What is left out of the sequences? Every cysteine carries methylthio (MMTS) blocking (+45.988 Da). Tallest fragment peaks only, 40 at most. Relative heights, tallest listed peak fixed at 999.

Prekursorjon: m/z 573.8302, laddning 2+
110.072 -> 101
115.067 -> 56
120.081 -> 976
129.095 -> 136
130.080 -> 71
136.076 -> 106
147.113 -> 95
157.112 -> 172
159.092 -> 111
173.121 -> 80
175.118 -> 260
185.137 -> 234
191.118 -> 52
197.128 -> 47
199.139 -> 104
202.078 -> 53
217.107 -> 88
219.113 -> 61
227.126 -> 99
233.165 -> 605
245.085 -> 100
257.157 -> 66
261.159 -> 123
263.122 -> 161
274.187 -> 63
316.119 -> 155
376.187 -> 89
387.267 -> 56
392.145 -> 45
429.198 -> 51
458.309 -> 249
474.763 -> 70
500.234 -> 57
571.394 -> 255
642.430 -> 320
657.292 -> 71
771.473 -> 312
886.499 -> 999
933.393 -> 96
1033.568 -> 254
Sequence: LFDEAIAIVR (99%)
PTMs: none
Formula: C53H87N13O15
Share of listed intensity explained: 66%
Backbone bonds with an ion: 9 of 9
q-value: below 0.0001
Source protein: C19orf12 homolog (C19orf12, F1NQ90)
Position in protein: 253-262
Species: Gallus gallus
Observed mass: 1145.646 Da
Stretches of unproven order: none
Marked peaks:
imm(F)	120.081
y1	175.118
a2	233.165
b2	261.159
y2	274.187
b3	376.187
y3	387.267
FDE internal	392.145
DEAI internal	429.198
y4	458.309
y5	571.394
y6	642.430
y7	771.473
y8	886.499
y9	1033.568

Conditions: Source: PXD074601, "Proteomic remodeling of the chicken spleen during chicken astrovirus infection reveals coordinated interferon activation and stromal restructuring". Taxon: Gallus gallus. Sample conditions: strain: specific-pathogen-free White Leghorn; material: spleen; time: 4 days post-infection. Digestion of the proteins employed trypsin. The instrument in this experiment was Q Exactive.